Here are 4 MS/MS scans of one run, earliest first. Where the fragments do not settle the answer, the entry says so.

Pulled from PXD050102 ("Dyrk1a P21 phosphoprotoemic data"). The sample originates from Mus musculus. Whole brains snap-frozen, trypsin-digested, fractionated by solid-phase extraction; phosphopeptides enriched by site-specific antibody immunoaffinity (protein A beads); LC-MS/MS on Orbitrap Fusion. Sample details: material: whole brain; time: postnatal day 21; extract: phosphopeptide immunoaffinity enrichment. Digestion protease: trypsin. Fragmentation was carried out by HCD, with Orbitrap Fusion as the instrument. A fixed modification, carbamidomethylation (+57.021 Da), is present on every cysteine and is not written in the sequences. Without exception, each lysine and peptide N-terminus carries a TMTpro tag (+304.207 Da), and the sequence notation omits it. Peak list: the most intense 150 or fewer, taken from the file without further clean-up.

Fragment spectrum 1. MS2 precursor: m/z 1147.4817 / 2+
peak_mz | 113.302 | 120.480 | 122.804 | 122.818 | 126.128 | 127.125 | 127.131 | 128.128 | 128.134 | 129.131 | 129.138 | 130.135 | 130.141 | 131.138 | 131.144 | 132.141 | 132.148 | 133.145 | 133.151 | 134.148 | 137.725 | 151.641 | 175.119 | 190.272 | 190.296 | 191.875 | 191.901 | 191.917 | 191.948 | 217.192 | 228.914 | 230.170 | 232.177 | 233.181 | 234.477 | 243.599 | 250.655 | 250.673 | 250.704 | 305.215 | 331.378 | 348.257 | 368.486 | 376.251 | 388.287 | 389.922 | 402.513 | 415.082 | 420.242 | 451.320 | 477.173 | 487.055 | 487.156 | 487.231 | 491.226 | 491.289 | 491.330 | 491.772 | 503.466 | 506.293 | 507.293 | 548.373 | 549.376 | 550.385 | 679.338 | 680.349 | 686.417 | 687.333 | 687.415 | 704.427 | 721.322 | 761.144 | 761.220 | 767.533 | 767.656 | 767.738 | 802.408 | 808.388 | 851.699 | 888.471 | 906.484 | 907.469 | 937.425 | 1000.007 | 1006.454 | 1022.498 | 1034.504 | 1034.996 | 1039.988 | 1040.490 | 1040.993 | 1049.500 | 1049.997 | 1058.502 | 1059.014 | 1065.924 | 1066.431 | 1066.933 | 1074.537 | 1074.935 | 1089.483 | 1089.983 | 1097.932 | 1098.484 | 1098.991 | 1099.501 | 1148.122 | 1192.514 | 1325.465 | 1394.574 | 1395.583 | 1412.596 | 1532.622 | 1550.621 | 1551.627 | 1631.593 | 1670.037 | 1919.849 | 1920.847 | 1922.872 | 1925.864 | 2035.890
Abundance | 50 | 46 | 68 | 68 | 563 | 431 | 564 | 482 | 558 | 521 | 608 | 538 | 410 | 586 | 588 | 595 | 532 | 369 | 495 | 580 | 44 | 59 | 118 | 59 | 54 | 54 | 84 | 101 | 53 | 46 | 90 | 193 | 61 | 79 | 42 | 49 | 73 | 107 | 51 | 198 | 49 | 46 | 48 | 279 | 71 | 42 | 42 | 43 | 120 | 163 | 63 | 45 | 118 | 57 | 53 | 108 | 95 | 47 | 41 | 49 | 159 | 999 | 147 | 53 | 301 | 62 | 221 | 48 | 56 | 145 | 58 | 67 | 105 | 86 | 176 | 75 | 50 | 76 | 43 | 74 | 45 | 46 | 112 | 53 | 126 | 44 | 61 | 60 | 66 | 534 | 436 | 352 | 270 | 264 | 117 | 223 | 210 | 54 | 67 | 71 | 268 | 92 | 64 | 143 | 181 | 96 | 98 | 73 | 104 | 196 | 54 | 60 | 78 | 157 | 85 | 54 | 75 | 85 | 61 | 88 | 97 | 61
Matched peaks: 126.128 is reporter ion; 127.125 is reporter ion; 127.131 is reporter ion; 128.128 is reporter ion; 128.134 is reporter ion; 129.131 is reporter ion; 129.138 is reporter ion; 130.135 is reporter ion; 130.141 is reporter ion; 131.138 is reporter ion; 131.144 is reporter ion; 132.141 is reporter ion; 132.148 is reporter ion; 133.145 is reporter ion; 133.151 is reporter ion; 134.148 is reporter ion; 305.215 is tag ion; 348.257 is a1; 376.251 is b1; 451.320 is y1; 507.293 is b2; 548.373 is y2; 549.376 is y2 isotope; 679.338 is b4; 704.427 is y4-H3PO4; 802.408 is y4; 808.388 is b5; 906.484 is y6-H3PO4; 937.425 is b6; 1006.454 is b7-H3PO4; 1098.484 is parent-H3PO4++; 1098.991 is parent-H3PO4++ isotope; 1099.501 is parent-H3PO4++ 2nd isotope; 1192.514 is b9-H3PO4; 1394.574 is b11-H3PO4; 1395.583 is b11-H3PO4 isotope
First choice: AMGDEES(ph)GESDSS(ph)PK
Conf.: 85%
Alternatives: AMGDEES(ph)GESDS(ph)SPK, probability 10%
Localization is not certain.
Bonds covered: 8 of 14 | Protein: Disks large-associated protein 2 (Dlgap2, Q8BJ42) | Protein positions: 444-458 | Taxon: Mus musculus | Neutral mass: 2292.949 Da

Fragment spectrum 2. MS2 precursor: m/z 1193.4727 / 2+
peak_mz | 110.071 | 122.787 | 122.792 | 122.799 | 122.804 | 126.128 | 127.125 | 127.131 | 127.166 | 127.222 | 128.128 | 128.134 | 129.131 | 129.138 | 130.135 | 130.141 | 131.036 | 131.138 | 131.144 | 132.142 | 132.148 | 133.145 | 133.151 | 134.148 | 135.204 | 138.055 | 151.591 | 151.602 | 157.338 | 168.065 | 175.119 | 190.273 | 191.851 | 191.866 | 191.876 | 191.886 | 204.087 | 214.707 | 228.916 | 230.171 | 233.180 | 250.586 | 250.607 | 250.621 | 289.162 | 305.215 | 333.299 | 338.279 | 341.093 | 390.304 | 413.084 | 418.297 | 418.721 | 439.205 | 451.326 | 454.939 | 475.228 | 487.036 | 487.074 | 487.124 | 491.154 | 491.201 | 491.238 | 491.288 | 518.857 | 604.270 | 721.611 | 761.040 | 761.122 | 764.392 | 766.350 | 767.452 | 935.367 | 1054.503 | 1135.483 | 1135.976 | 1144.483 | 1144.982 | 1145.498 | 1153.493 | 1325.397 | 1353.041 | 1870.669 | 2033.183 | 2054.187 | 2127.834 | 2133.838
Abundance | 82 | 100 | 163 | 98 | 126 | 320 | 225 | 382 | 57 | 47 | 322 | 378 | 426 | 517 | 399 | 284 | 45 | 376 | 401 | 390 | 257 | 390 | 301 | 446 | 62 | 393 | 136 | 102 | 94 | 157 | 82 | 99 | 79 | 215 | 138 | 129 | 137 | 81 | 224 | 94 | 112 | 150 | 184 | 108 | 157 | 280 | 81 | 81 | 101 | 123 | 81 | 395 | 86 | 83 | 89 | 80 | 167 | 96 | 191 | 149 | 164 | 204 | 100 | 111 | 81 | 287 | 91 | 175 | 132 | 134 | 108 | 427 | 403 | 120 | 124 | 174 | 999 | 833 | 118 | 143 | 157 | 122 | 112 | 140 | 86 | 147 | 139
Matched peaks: 126.128 is reporter ion; 127.125 is reporter ion; 127.131 is reporter ion; 128.128 is reporter ion; 128.134 is reporter ion; 129.131 is reporter ion; 129.138 is reporter ion; 130.135 is reporter ion; 130.141 is reporter ion; 131.138 is reporter ion; 131.144 is reporter ion; 132.142 is reporter ion; 132.148 is reporter ion; 133.145 is reporter ion; 133.151 is reporter ion; 134.148 is reporter ion; 175.119 is y1; 289.162 is y3; 305.215 is tag ion; 390.304 is a1; 418.297 is b1; 475.228 is y5; 604.270 is y6; 764.392 is b4; 935.367 is y9; 1144.483 is parent-H3PO4++; 1144.982 is parent-H3PO4++ isotope; 1870.669 is y17-H3PO4
First choice: IACDEEFS(ph)DSEDEGEGGR
Conf.: 90%
Bonds covered: 7 of 17 | Protein: Histone deacetylase 2 (Hdac2, P70288) | Protein positions: 415-432 | Taxon: Mus musculus | Neutral mass: 2384.931 Da

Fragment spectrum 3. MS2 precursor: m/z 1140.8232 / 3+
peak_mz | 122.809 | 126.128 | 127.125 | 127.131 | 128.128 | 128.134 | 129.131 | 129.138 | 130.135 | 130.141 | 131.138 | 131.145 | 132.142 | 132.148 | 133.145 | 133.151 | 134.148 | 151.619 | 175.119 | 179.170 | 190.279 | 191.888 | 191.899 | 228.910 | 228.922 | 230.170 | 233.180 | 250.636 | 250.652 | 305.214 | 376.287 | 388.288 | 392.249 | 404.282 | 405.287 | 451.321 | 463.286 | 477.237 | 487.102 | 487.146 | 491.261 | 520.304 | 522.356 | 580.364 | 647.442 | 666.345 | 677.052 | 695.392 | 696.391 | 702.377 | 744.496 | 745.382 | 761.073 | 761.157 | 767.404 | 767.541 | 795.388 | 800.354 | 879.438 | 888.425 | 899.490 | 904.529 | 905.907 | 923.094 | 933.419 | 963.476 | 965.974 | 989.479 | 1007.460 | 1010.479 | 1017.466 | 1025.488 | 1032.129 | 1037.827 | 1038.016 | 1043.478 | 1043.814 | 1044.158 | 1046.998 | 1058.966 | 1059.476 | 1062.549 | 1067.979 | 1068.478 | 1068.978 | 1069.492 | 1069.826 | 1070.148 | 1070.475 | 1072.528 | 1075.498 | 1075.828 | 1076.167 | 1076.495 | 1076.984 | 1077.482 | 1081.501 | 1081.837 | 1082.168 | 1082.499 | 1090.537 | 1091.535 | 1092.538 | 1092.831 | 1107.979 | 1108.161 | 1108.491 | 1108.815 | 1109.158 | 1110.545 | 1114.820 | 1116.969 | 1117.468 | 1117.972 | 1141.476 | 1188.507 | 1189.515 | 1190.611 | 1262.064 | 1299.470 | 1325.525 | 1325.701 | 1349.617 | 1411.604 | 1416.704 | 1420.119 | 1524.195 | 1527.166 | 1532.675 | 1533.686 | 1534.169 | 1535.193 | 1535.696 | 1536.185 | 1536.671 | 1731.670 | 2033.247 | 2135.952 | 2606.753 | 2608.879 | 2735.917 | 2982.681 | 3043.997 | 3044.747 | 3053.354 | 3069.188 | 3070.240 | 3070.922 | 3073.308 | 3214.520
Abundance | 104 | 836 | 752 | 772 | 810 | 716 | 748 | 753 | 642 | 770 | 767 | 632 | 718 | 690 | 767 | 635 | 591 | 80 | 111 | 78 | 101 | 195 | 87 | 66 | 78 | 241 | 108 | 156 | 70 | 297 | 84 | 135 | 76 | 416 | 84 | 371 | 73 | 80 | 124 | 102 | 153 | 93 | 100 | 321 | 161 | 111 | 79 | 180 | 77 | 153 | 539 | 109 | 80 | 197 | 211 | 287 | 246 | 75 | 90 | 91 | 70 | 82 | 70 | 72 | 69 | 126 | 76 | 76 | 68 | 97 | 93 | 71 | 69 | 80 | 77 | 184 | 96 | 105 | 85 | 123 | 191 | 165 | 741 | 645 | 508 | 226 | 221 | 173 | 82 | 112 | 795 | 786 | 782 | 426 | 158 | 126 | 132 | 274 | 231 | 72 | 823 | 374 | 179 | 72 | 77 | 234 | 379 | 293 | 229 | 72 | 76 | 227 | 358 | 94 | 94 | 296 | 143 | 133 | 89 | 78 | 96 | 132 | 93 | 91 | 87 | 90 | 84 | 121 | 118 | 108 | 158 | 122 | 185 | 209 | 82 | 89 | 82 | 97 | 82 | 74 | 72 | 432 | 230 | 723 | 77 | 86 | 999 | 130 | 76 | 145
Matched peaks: 126.128 is reporter ion; 127.125 is reporter ion; 127.131 is reporter ion; 128.128 is reporter ion; 128.134 is reporter ion; 129.131 is reporter ion; 129.138 is reporter ion; 130.135 is reporter ion; 130.141 is reporter ion; 131.138 is reporter ion; 131.145 is reporter ion; 132.142 is reporter ion; 132.148 is reporter ion; 133.145 is reporter ion; 133.151 is reporter ion; 134.148 is reporter ion; 305.214 is tag ion; 376.287 is a1; 404.282 is b1; 405.287 is b1 isotope; 451.321 is y1; 580.364 is y2; 695.392 is y3; 696.391 is y3 isotope; 702.377 is b5-H3PO4; 800.354 is b5; 879.438 is y5-H3PO4; 989.479 is y14-H3PO4++; 1046.998 is y15-H3PO4++; 1067.979 is b17-H3PO4++; 1068.478 is b17-H3PO4++ isotope; 1068.978 is b17-H3PO4++ 2nd isotope; 1090.537 is y7-H3PO4; 1091.535 is y7-H3PO4 isotope; 1092.538 is y7-H3PO4 2nd isotope; 1108.161 is parent-H3PO4+++; 1108.491 is parent-H3PO4+++ isotope; 1108.815 is parent-H3PO4+++ 2nd isotope; 1109.158 is parent-H3PO4+++ 3rd isotope; 1116.969 is b17++; 1117.468 is b17++ isotope; 1117.972 is b17++ 2nd isotope; 1188.507 is y7; 1189.515 is y7 isotope; 1262.064 is y19-H3PO4++
First choice: VGGS(ph)DAEDDDEYNRPLDPNS(ph)DDEK
Conf.: 90%
Bonds covered: 6 of 23 | Protein: NK6 homeobox 2 (Nkx6-2, D3Z4R4) | Protein positions: 227-250 | Taxon: Mus musculus | Neutral mass: 3419.448 Da

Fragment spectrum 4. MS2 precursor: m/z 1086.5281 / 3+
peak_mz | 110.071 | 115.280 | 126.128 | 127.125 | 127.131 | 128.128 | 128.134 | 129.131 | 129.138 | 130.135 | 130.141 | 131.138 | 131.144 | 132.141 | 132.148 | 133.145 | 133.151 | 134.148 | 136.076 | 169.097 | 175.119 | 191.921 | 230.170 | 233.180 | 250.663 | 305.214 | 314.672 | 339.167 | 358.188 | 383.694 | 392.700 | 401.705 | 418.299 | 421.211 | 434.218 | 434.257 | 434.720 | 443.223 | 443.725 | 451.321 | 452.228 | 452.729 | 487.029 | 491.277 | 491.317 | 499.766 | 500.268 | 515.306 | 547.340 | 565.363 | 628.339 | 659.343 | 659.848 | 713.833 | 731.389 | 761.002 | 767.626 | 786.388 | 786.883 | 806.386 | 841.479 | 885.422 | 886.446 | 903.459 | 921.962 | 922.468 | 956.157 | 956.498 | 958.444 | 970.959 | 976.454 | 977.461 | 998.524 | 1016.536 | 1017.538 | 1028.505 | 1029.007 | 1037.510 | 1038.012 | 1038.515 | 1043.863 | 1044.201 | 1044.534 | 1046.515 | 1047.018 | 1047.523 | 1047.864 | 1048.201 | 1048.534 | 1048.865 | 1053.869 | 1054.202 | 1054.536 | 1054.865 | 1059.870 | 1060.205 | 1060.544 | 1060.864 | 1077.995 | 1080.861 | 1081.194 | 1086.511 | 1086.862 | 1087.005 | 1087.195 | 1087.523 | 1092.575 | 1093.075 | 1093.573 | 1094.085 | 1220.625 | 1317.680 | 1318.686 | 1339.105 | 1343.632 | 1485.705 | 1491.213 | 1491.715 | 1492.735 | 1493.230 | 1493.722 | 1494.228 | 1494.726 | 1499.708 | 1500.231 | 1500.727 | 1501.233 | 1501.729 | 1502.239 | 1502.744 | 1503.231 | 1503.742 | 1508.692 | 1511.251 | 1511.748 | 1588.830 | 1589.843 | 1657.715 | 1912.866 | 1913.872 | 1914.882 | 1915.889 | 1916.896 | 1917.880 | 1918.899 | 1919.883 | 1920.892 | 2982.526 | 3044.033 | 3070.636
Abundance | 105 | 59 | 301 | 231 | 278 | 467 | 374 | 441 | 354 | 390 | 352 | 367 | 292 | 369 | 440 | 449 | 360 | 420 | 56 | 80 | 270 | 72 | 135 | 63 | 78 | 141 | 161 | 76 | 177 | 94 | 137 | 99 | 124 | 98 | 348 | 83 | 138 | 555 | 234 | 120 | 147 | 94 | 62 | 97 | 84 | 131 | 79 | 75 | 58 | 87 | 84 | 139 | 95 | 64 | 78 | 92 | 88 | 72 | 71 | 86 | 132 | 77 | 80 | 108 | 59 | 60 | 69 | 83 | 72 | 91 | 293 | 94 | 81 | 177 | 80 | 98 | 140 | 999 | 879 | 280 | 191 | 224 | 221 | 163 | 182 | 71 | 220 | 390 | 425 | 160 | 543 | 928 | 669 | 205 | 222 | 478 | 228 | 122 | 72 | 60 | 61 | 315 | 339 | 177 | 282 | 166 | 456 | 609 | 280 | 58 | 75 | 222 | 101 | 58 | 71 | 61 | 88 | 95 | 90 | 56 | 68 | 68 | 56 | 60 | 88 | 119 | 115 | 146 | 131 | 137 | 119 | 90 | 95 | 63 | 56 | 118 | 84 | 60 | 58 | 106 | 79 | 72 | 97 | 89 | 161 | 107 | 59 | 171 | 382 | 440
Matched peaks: 126.128 is reporter ion; 127.125 is reporter ion; 127.131 is reporter ion; 128.128 is reporter ion; 128.134 is reporter ion; 129.131 is reporter ion; 129.138 is reporter ion; 130.135 is reporter ion; 130.141 is reporter ion; 131.138 is reporter ion; 131.144 is reporter ion; 132.141 is reporter ion; 132.148 is reporter ion; 133.145 is reporter ion; 133.151 is reporter ion; 134.148 is reporter ion; 136.076 is immonium Y; 175.119 is y1; 305.214 is tag ion; 434.257 is b1; 659.343 is y12++; 659.848 is y12++ isotope; 713.833 is b10++; 786.388 is b12-H3PO4++; 786.883 is b12-H3PO4++ isotope; 806.386 is b5; 921.962 is b15-H3PO4++; 922.468 is b15-H3PO4++ isotope; 970.959 is b15++; 976.454 is b7-H3PO4; 977.461 is b7-H3PO4 isotope; 1053.869 is parent-H3PO4+++; 1054.202 is parent-H3PO4+++ isotope; 1054.536 is parent-H3PO4+++ 2nd isotope; 1054.865 is parent-H3PO4+++ 3rd isotope; 1080.861 is parent-NH3+++; 1081.194 is parent-NH3+++ isotope; 1092.575 is y20++; 1093.075 is y20++ isotope; 1093.573 is y20++ 2nd isotope; 1220.625 is y11; 1317.680 is y12; 1318.686 is y12 isotope; 1588.830 is y15; 1589.843 is y15 isotope
First choice: EEGGEST(ph)PVRQDLSAPPGYTLTENVAR
Conf.: 50%
Alternatives: EEGGES(ph)TPVRQDLSAPPGYTLTENVAR, probability 40%
Localization is not certain.
Protein: Microtubule cross-linking factor 1 (Mtcl1, Q3UHU5) | Protein positions: 1812-1838 | Taxon: Mus musculus | Neutral mass: 3256.562 Da